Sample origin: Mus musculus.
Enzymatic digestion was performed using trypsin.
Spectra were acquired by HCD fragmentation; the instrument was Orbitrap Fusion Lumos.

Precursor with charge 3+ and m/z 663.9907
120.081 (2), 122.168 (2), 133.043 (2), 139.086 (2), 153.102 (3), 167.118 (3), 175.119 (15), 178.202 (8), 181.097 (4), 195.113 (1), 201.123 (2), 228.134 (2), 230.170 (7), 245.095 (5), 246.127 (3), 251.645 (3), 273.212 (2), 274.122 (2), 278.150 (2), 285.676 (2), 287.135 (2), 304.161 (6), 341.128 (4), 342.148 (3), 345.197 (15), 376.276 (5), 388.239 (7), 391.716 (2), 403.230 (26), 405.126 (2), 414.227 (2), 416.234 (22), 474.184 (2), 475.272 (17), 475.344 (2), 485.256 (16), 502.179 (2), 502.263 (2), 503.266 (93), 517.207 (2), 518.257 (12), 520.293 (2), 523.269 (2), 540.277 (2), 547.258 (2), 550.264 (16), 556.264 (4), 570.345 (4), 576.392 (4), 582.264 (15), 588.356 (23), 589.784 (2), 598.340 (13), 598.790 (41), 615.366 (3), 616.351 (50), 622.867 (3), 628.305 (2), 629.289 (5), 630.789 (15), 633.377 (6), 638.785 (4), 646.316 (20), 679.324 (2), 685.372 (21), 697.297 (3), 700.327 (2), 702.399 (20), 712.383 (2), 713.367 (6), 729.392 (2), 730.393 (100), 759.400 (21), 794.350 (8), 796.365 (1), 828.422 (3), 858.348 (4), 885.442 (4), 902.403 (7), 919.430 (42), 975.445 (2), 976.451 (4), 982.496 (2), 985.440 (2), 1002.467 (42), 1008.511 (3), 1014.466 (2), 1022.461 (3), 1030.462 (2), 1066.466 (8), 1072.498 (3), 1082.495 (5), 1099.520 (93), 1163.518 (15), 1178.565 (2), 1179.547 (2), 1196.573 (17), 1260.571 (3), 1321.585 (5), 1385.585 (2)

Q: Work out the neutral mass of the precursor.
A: Computed: 1988.950 Da. Method: (m/z − 1.00728) × 3.

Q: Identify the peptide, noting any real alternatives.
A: [TMT6plex]-DASINPPM[Oxidation]C[Carbamidomethyl]LQDVER (99%)

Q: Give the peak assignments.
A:
| m/z | ion |
|---|---|
| 175.119 | y1 |
| 304.161 | y2 |
| 403.230 | y3 |
| 518.257 | y4 |
| 646.316 | y5 |
| 759.400 | y6 |
| 919.430 | y7 |
| 1066.466 | y8 |
| 1163.518 | y9 |
| 582.264 | y9++ |
| 1260.571 | y10 |
| 630.789 | y10++ |
| 345.197 | b1 |
| 416.234 | b2 |
| 503.266 | b3 |
| 616.351 | b4 |
| 730.393 | b5 |
| 287.135 | y2-NH3 |
| 628.305 | y5-H2O |
| 629.289 | y5-NH3 |
| 902.403 | y7-NH3 |
| 1002.467 | y8-CH4SO |
| 1099.520 | y9-CH4SO |
| 550.264 | y9-CH4SO++ |
| 1196.573 | y10-CH4SO |
| 598.790 | y10-CH4SO++ |
| 485.256 | b3-H2O |
| 598.340 | b4-H2O |
| 712.383 | b5-H2O |
| 713.367 | b5-NH3 |
| 388.239 | a2 |
| 475.272 | a3 |
| 588.356 | a4 |
| 702.399 | a5 |
| 167.118 | internal PP-CO |
| 195.113 | internal PP |
| 201.123 | internal SI |
| 228.134 | internal IN |
| 245.095 | internal PM[Oxidation] |
| 246.127 | internal C[Carbamidomethyl]L-CO |
| 274.122 | internal C[Carbamidomethyl]L |
| 342.148 | internal PPM[Oxidation] |
| 405.126 | internal PM[Oxidation]C[Carbamidomethyl] |
| 502.179 | internal PPM[Oxidation]C[Carbamidomethyl] |
| 517.207 | internal C[Carbamidomethyl]LQD |
| 133.043 | immonium C(cam) |
| 230.170 | cleaved tag |

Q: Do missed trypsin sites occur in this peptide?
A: Missed cleavages: none.

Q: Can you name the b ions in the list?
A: b1, b2, b3, b4 and b5.